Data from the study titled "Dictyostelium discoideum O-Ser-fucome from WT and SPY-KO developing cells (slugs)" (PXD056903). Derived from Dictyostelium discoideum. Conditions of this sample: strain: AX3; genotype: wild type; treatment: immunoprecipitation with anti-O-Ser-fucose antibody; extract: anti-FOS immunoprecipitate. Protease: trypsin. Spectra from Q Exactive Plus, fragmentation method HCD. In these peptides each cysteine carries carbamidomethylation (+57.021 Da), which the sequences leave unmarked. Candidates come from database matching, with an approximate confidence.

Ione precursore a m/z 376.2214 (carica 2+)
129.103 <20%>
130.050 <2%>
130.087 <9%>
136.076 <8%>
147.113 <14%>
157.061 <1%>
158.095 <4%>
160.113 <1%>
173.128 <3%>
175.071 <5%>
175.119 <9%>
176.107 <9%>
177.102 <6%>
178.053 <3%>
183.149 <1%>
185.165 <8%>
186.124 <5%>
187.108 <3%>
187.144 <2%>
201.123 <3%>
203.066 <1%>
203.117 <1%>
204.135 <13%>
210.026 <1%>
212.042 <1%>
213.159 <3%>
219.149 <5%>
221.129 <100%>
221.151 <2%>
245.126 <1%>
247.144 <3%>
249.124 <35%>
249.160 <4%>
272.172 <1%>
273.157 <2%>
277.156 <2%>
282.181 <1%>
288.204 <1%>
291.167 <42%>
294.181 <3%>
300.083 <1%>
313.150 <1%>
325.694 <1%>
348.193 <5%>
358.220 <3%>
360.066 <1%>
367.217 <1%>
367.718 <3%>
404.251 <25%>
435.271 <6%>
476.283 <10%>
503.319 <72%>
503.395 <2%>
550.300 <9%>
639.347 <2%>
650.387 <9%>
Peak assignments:
147.113,y1 +K
204.135,y2 +G
291.167,y3 +S
404.251,y4 +I
503.319,y5 +V
650.387,y6 +F
325.694,y6²⁺
249.124,b2 +TF
348.193,b3 +V
129.103,y1-H2O
130.087,y1-NH3
186.124,y2-H2O
187.108,y2-NH3
273.157,y3-H2O
221.129,a2
367.217,precursor-H2O²⁺
173.128,int. IS-CO
185.165,int. VI-CO
201.123,int. IS
213.159,int. VI
219.149,int. FV-CO
247.144,int. FV
Top candidate: TFVISGK
ID confidence: very high, 99%
Modified residues: none; Mass error: +0.9 ppm; Share of listed intensity explained: 78%; Backbone bonds with an ion: 6 of 6; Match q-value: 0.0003; Protein match: Nascent polypeptide-associated complex subunit beta (nacB, Q54TR8); Neutral mass: 750.428 Da; Order not fixed by the main ion series: none